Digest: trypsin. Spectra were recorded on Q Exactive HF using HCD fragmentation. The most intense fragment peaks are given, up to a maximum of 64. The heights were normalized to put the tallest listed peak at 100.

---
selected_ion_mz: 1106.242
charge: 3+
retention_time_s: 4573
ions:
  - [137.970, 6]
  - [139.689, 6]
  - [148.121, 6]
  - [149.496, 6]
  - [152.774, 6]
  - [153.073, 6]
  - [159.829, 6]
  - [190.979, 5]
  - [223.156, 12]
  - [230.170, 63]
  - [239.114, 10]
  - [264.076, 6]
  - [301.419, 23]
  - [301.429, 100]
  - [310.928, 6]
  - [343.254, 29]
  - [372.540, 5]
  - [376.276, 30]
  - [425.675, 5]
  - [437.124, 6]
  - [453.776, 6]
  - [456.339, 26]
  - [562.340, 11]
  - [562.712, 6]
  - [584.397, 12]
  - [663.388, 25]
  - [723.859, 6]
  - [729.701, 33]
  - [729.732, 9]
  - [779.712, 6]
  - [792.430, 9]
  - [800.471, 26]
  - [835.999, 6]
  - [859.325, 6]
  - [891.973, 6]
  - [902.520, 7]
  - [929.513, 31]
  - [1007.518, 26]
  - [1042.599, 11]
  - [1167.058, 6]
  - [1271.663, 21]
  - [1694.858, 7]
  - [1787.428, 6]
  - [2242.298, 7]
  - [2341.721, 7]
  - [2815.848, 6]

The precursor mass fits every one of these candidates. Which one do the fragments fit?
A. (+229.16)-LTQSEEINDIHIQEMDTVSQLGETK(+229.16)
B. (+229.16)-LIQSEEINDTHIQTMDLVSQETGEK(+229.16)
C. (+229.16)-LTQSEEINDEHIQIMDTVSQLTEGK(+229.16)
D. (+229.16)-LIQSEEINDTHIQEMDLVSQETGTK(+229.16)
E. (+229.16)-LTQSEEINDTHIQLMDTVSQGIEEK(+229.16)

B, which is (+229.16)-LIQSEEINDTHIQTMDLVSQETGEK(+229.16).

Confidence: 99%
Peak assignments:
whole tag 230.17
b1 343.25
y1 376.28
b2 456.34
y3 562.34
b3 584.40
y4 663.39
y5 792.43
b5 800.47
b6 929.51
y7 1007.52
b7 1042.60
b9 1271.66
y13 1694.86